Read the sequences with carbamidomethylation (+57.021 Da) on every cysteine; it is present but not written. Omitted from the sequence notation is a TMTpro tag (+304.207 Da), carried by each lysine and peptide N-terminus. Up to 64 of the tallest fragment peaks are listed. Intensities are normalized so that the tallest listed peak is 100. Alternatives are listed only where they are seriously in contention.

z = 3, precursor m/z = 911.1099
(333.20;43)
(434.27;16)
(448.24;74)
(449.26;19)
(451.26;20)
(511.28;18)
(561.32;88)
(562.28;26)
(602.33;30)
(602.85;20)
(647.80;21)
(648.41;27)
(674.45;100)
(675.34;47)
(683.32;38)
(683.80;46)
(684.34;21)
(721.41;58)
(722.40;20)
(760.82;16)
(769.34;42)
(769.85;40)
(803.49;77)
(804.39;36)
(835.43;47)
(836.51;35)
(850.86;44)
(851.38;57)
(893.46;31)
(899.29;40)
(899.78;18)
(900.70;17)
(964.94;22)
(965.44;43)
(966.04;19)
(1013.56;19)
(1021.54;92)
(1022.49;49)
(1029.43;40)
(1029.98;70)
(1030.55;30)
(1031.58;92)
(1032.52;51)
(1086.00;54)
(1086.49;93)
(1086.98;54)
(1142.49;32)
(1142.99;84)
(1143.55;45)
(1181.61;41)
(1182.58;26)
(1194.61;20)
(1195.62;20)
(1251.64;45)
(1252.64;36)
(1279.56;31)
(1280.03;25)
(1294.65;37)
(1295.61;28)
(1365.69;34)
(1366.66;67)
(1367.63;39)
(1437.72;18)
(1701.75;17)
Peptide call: ETSVNWCLADGYDLEILDGTR [almost certain]
Molecular formula: C112[13C]7H184N28[15N]2O41S; Calculated monoisotopic mass: 2730.3132 Da; Backbone bonds with an ion: 16 of 20; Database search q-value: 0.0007; Protein match: Double-stranded RNA-specific adenosine deaminase (ADAR, P55265); Location: 1123-1143; Observed mass: 2730.308 Da; Order not fixed by the main ion series: T2-V4, D13-L14, G19-T20
Peak identities:
* 333.20 = y3
* 448.24 = y4
* 561.32 = y5
* 674.45 = y6
* 803.49 = y7
* 1031.58 = y9
* 1194.61 = y10
* 1251.64 = y11
* 1366.66 = y12
* 683.80 = y12²⁺
* 1437.72 = y13
* 434.27 = b1
* 721.41 = b4
* 835.43 = b5
* 1021.54 = b6
* 511.28 = b6²⁺
* 1181.61 = b7
* 1294.65 = b8
* 647.80 = b8²⁺
* 1365.69 = b9
* 769.34 = b11²⁺
* 851.38 = b12²⁺
* 965.44 = b14²⁺
* 1029.43 = b15²⁺
* 1086.49 = b16²⁺
* 1142.99 = b17²⁺
* 1279.56 = b20²⁺
* 1013.56 = y9-H2O
* 760.82 = b11-H2O²⁺ or b11-NH3²⁺
* 449.26 = y4 M+1
* 562.28 = y5 M+1
* 675.34 = y6 M+1
* 722.40 = b4 M+1
* 804.39 = y7 M+1
* 1022.49 = b6 M+1
* 1032.52 = y9 M+1
* 1182.58 = b7 M+1
* 1252.64 = y11 M+1
* 1295.61 = b8 M+1
* 1367.63 = y12 M+1

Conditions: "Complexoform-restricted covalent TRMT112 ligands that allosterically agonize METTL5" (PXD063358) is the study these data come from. The origin of the sample is Homo sapiens. Conditions of this sample: strain: Ramos; material: cells; extract: streptavidin enrichment of probe-labelled proteins (protein-directed ABPP); method: TMT multiplex, MS3, Orbitrap; multiplexed conditions: DMSO or competitors FWG-1A, FWG-1B, FWG-2A, FWG-2B (50 µM, 3 h) followed by alkyne probes FWG-3A, FWG-3B, FWG-4A, FWG-4B (10 µM, 1 h); fraction: 06. Protease used: trypsin. Precursors were fragmented using CID. Low-resolution MS/MS; allow 0.5 m/z on fragment masses.